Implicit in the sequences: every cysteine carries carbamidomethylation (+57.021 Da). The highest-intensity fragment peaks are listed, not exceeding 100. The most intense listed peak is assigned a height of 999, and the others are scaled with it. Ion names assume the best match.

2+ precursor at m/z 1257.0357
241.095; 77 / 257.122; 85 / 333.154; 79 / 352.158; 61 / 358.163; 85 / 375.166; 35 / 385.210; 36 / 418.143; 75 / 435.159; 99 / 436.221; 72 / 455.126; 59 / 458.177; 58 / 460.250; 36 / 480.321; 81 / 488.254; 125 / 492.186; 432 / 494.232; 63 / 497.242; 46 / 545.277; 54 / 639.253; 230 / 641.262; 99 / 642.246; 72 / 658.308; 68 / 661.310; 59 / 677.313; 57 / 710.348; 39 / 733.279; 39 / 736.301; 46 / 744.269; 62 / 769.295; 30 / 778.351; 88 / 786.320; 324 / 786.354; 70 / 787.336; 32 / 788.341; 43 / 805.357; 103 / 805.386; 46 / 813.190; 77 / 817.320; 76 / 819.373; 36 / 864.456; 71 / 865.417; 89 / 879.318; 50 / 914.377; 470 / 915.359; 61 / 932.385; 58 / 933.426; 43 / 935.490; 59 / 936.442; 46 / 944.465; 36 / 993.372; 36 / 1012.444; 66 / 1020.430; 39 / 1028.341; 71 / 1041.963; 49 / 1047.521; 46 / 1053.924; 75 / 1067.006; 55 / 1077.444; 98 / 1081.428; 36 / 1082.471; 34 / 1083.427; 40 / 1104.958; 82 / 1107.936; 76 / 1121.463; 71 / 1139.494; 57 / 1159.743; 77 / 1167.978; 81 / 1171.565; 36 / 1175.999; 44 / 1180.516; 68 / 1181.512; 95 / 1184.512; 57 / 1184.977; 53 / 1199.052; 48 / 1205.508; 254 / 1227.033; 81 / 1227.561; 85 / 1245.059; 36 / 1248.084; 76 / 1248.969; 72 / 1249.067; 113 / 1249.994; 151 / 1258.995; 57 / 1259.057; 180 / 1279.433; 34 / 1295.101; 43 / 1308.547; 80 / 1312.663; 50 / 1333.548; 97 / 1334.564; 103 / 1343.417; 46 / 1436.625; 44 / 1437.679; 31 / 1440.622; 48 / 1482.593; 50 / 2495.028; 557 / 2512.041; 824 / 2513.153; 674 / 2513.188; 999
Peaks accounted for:
257.122: y2-H2O
375.166: b3
418.143: y3-NH3
435.159: y3
488.254: b4
492.186: y4
545.277: b5
639.253: y5
658.308: b6-H2O
769.295: y6-NH3
786.320: y6
787.336: b7-H2O
805.357: b7
914.377: y7
1077.444: y8
1081.428: b9
1180.516: b10
1181.512: b10 M+1
1205.508: y9
1308.547: b11
1333.548: y10
1436.625: b12
Candidate: ITCLGMEEM[Oxidation]VQQYQFFGCQQ
Estimated confidence: 98%
Theoretical neutral mass: 2512.0531 Da
Precursor error: +1.5 ppm
Explained intensity: 28%
Bond coverage: 13 of 19
Source protein: Complement C3-like (LOC116064053, A0A8D0AA77)
Residues: 1633-1652
Precursor neutral mass: 2512.057 Da
Order not shown by the fragments: I1-C3, M6-E7, E8-M9, C18-Q20

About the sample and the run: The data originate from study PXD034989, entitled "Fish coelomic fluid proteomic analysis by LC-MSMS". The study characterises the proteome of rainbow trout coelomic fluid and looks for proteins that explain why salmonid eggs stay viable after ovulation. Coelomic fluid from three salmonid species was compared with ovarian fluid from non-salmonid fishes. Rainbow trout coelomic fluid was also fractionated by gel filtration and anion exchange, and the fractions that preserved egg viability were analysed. The peptides come from proteins digested with trypsin. The data come from timsTOF Pro.